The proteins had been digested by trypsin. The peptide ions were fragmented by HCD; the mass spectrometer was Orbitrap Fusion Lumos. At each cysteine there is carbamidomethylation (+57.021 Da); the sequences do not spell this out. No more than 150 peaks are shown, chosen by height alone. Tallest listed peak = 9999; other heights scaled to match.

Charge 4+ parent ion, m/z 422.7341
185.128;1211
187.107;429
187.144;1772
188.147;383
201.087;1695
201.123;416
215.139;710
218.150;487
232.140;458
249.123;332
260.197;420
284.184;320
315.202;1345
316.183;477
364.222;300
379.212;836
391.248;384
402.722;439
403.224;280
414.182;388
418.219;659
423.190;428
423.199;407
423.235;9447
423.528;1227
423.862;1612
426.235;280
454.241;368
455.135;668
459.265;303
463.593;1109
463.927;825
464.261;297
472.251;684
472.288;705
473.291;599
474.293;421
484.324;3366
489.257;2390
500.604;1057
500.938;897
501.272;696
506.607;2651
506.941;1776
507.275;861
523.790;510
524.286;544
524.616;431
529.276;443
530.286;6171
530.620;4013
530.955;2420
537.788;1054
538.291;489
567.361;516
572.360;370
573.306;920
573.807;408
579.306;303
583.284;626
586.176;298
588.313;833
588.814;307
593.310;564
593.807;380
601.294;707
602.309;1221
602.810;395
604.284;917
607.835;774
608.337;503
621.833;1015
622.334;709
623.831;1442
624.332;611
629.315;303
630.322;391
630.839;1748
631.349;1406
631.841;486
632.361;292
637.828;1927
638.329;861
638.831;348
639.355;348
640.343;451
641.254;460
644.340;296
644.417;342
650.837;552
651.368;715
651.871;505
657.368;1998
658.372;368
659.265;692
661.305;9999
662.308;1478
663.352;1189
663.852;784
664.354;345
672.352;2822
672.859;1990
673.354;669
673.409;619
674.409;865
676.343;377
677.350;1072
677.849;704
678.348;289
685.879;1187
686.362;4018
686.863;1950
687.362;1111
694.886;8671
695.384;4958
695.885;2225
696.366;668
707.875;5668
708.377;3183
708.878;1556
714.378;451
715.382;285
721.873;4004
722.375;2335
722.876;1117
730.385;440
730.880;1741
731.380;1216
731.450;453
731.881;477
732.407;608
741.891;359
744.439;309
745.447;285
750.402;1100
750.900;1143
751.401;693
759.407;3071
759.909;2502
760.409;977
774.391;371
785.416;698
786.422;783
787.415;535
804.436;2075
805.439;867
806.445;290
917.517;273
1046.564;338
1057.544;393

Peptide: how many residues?
The peptide has 15 residues.

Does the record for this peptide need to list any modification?
The answer is no.

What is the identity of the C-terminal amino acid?
Lysine, written K.

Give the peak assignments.
218.150 → y2 +AK
315.202 → y3 +P
657.368 → y6 +GRE
804.436 → y7 +F
402.722 → y7^2
917.517 → y8 +I
459.265 → y8^2
1046.564 → y9 +E
523.790 → y9^2
651.368 → y11^2 +VR
694.886 → y12^2 +S
463.593 → y12^3
759.407 → y13^2 +E
506.607 → y13^3
530.286 → y14^3 +A
201.123 → y2-NH3
426.235 → y4-H2O
639.355 → y6-H2O
640.343 → y6-NH3
786.422 → y7-H2O
787.415 → y7-NH3
685.879 → y12-H2O^2
750.402 → y13-H2O^2
750.900 → y13-NH3^2
454.241 → int(REPA)
472.251 → int(ESVR)
403.224 → y7^2+i
463.927 → y12^3+i
464.261 → y12^3+2i
506.941 → y13^3+i
507.275 → y13^3+2i
530.620 → y14^3+i
530.955 → y14^3+2i
651.871 → y11^2+i
658.372 → y6+i
695.384 → y12^2+i
695.885 → y12^2+2i
751.401 → y13-NH3^2+i
759.909 → y13^2+i
760.409 → y13^2+2i
805.439 → y7+i
806.445 → y7+2i

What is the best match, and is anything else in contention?
VAESVREIFGREPAK (prob. 0.99)

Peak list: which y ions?
y2, y3, y6, y7, y8, y9, y11, y12, y13 and y14.

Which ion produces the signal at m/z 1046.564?
Peak m/z 1046.564 -> y9: the last 9 residues (EIFGREPAK), charge 1+.

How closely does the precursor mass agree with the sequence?
Expected m/z 422.7336; deviation +1.2 ppm.

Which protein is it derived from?
Iron-sulfur cluster biogenesis chaperone, mitochondrial (CTHT_0033740, G0S5V3, Chaetomium thermophilum), residues 383 to 397.